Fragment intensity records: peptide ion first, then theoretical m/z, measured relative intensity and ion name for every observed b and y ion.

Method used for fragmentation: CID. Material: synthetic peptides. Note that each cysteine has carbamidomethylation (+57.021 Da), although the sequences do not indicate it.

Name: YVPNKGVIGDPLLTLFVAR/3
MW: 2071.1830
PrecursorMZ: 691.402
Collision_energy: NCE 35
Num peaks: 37
246.156 4 y2
263.139 16 b2
345.224 10 y3
410.258 1 y7++
436.255 2 b8++
492.293 58 y4
515.326 25 y9++
522.280 5 b10++
570.806 4 b11++
572.840 4 y10++
601.351 4 y11++
602.330 8 b5
605.377 22 y5
627.348 19 b12++
657.893 13 y12++
659.351 3 b6
683.890 2 b13++
706.425 41 y6
707.427 17 y13++
734.414 23 b14++
735.938 5 y14++
758.420 6 b7
790.956 15 b15++
819.509 19 y7
857.007 2 y16++
864.490 13 b16++
871.504 6 b8
905.533 100 y17++
914.024 5 b17++
928.525 3 b9
932.593 3 y8
949.543 5 b18++
1029.646 9 y9
1043.552 12 b10
1144.672 1 y10
1201.694 3 y11
1253.689 2 b12

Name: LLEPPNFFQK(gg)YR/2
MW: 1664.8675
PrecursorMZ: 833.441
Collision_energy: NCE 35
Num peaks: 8
580.320 1 y3
607.309 2 y8++
655.836 100 y9++
708.379 1 y4
776.899 1 y11++
855.447 2 y5
1213.611 1 y8
1310.664 3 y9

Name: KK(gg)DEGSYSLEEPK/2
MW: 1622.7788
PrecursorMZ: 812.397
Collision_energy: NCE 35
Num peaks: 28
244.166 21 y2
351.687 1 y6++
371.240 20 b2
373.208 8 y3
380.185 1 b6++
486.267 17 b3
502.251 12 y4
505.245 4 y9++
569.767 8 y10++
615.335 22 y5
626.296 4 b10++
672.331 8 b5
690.818 8 b11++
702.367 17 y6
739.344 17 b12++
748.349 83 y12++
759.363 12 b6
865.430 9 y7
922.427 10 b7
952.462 8 y8
1009.484 37 y9
1122.543 13 b9
1138.526 36 y10
1251.585 30 b10
1253.553 57 y11
1380.628 100 b11
1477.681 4 b12
1495.691 12 y12